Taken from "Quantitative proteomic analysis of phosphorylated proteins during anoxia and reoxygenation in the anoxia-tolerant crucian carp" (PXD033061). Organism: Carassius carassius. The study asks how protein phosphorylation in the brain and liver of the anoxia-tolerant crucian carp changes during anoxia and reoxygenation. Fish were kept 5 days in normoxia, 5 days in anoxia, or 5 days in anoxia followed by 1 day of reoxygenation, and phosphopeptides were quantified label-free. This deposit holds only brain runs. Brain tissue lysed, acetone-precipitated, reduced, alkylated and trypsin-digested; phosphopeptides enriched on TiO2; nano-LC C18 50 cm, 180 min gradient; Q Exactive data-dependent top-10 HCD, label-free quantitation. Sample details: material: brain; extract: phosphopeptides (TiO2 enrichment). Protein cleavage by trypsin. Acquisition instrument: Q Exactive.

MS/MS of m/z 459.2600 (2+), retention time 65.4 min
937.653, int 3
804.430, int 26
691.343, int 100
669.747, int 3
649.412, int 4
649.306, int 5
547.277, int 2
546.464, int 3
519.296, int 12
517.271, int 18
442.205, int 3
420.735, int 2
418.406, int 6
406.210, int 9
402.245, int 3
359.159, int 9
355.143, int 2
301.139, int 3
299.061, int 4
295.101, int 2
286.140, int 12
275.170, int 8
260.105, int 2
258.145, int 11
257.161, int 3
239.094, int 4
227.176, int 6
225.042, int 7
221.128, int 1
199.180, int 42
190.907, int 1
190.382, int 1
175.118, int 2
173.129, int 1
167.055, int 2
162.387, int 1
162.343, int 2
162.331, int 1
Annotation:
691.343,y_6+
199.180,a_2+
804.430,y_7+
286.140,internal-LGD
519.296,y_4+
258.145,y_2-NH3+
406.210,y_3+
275.170,y_2+
227.176,b_2+
257.161,y_2-H2O+
260.105,internal-MQ
Best hit: LLGDLMQK
Estimated probability: 99%
Also possible: none found
Molecular formula: C40H72N10O12S
Precursor error: +0.3 ppm
Cleavages seen: 5 of 7
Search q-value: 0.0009
Residues whose order the peaks leave open: G3-D4, Q7-K8